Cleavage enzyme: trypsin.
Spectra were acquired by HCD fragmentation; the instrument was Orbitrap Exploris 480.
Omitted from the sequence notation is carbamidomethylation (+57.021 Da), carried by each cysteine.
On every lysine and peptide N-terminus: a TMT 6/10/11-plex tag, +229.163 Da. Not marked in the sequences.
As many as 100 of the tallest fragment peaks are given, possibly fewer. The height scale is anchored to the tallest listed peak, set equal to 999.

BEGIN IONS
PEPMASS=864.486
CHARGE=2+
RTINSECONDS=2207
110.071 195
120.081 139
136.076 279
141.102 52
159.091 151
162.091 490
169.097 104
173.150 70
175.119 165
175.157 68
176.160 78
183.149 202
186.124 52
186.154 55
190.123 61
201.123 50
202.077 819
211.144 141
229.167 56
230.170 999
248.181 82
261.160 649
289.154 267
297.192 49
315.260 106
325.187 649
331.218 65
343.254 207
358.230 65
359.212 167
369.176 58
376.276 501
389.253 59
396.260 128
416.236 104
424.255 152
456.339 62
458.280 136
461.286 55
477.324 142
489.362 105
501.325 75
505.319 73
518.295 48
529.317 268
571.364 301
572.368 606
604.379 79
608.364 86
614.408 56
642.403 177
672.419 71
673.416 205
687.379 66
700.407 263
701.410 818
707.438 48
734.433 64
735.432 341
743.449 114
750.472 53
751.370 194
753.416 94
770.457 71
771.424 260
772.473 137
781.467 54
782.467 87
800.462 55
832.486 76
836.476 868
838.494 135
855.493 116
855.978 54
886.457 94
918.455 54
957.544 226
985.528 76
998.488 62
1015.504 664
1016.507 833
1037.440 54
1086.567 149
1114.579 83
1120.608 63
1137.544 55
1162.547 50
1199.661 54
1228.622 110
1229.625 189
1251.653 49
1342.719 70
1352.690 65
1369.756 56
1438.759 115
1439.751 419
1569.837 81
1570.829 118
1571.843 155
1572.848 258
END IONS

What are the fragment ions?
y1 (376.276), y2 (477.324), y3 (608.364), y4 (771.424), y5 (886.457), y6 (985.528), y7 (1086.567), y8 (1199.661), y10 (1369.756), b1 (359.212), b2 (416.236), b3 (529.317), b4 (642.403), b5 (743.449), b7 (957.544), b8 (1120.608), b9 (1251.653), b10 (1352.690), y4-H2O (753.416), a1 (331.218), a3 (501.325), a4 (614.408), p-H2O++ (855.493), p-NH3++ (855.978), Y immonium (136.076), tag ion (230.170)

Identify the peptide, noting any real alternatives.
  EGLITVDYMTK: 99%

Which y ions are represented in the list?
y1, y2, y3, y4, y5, y6, y7, y8 and y10.

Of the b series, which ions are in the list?
b1, b2, b3, b4, b5, b7, b8, b9 and b10.

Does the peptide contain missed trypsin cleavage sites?
Zero missed sites.